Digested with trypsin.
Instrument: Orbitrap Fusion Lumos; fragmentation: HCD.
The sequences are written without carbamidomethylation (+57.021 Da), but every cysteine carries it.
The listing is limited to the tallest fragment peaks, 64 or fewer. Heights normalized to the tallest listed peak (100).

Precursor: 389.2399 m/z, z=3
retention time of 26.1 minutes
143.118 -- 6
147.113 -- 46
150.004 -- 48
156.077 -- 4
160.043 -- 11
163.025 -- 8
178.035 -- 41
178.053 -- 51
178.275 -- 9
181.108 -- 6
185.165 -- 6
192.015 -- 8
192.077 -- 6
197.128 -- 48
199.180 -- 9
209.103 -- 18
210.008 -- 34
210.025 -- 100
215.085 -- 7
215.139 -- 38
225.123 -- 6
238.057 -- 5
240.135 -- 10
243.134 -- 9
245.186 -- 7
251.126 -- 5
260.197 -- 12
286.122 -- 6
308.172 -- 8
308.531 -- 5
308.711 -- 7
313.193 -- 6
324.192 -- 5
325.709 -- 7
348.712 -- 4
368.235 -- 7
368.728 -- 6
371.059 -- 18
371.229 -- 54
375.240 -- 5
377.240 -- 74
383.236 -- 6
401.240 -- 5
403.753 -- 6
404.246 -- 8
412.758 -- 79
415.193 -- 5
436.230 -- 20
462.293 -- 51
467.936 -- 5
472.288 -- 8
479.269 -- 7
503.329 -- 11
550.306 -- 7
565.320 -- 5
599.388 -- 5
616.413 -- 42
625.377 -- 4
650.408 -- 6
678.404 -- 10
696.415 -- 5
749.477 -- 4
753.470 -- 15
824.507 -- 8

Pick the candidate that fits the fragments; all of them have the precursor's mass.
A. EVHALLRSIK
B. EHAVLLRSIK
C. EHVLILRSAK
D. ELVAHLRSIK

D, that is, ELVAHLRSIK. Matched b and y ions by option: 6 for A, 6 for B, 3 for C and 11 for D.

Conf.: very high, 99%
What each peak is: 147.113 y1 | 260.197 y2 | 503.329 y4 | 616.413 y5 | 308.711 y5++ | 753.470 y6 | 377.240 y6++ | 824.507 y7 | 412.758 y7++ | 462.293 y8++ | 308.531 y8+++ | 243.134 b2 | 599.388 y5-NH3 | 368.235 y6-H2O++ | 368.728 y6-NH3++ | 403.753 y7-H2O++ | 404.246 y7-NH3++ | 225.123 b2-H2O | 324.192 b3-H2O | 401.240 b7-H2O++ | 215.139 a2 | 383.236 parent-H2O+++ | 181.108 int. AH-CO | 209.103 int. AH | 308.172 int. VAH